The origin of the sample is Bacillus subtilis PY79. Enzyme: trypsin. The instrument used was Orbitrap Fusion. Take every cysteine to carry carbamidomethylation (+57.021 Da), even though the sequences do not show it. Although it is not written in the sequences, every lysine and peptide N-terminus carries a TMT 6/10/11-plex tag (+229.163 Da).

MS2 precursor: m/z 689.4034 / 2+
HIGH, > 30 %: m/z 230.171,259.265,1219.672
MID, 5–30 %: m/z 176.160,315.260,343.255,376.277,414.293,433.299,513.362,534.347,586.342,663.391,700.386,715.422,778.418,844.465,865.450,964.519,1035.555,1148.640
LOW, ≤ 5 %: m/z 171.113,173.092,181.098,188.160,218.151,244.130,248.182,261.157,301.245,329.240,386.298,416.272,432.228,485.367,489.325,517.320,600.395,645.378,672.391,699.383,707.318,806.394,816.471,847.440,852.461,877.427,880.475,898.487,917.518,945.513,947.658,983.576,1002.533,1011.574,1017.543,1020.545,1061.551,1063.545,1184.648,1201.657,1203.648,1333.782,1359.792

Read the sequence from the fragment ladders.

The neutral mass is 1376.792 Da for the 2+ precursor at m/z 689.4034.

Take water plus a proton (19.018) as the start and read the y series from the C-terminus:
y1 376.277: +357.259 = K(+229.16)
y2 433.299: +57.022 = G
y3 534.347: +101.048 = T
y4 663.391: +129.044 = E
y5 778.418: +115.027 = D
y6 865.450: +87.032 = S
y7 964.519: +99.069 = V
y8 1035.555: +71.036 = A
MH+ - last y ion: 342.24 = L/I with the terminal +229.16

b series | from N-terminus | start H+ (1.007):
b1 343.255: +342.248 = L/I with the terminal +229.16
b2 414.293: +71.038 = A
b3 513.362: +99.069 = V
b4 600.395: +87.033 = S
b5 715.422: +115.027 = D
b6 844.465: +129.043 = E
b7 945.513: +101.048 = T
b8 1002.533: +57.020 = G
How far from the last b ion to MH+ minus water? 357.26 = K(+229.16)

Matched peptide: LAVSDETGK. Calculated mass: 1376.792 Da. These steps cannot tell L from I.

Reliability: secure, 99%
Peaks accounted for: 171.113 AV internal, 230.171 whole tag, 315.260 a1, 343.255 b1, 376.277 y1, 386.298 a2, 414.293 b2, 416.272 y2-NH3, 433.299 y2, 485.367 a3, 513.362 b3, 517.320 y3-NH3, 534.347 y3, 600.395 b4, 645.378 y4-H2O, 663.391 y4, 715.422 b5, 778.418 y5, 816.471 a6, 844.465 b6, 847.440 y6-H2O, 865.450 y6, 917.518 a7, 945.513 b7, 964.519 y7, 1002.533 b8, 1017.543 y8-H2O, 1035.555 y8